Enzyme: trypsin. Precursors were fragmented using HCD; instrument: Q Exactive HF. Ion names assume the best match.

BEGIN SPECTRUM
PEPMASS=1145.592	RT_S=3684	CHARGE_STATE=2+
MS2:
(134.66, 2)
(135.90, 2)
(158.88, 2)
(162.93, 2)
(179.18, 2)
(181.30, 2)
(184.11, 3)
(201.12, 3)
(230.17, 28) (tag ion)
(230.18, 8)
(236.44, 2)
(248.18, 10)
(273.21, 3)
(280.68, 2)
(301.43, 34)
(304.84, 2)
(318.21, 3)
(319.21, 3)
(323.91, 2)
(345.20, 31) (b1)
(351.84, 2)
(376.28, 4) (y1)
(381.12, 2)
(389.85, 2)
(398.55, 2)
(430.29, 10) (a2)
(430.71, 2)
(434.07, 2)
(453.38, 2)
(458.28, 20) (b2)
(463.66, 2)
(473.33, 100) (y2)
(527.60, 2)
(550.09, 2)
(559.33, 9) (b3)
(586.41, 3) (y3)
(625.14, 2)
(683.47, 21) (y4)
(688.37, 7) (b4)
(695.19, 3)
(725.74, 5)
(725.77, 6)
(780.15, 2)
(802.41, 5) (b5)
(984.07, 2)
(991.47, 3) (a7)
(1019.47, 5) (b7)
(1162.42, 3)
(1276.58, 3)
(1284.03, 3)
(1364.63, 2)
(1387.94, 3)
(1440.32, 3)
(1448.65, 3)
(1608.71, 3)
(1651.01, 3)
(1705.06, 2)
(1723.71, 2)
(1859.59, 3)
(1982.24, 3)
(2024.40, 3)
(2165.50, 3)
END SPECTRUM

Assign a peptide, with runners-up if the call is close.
{"(tmt)-DITENGC(cam)VSSAEDPLPK(tmt)": 0.99}

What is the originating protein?
DENN domain-containing protein 1A (Dennd1a, Q8K382), residues 453 to 469.

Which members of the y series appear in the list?
y1, y2, y3 and y4.

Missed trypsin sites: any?
None were missed.

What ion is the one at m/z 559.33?
m/z 559.33: b3, the first 3 residues (DIT), charge 1+.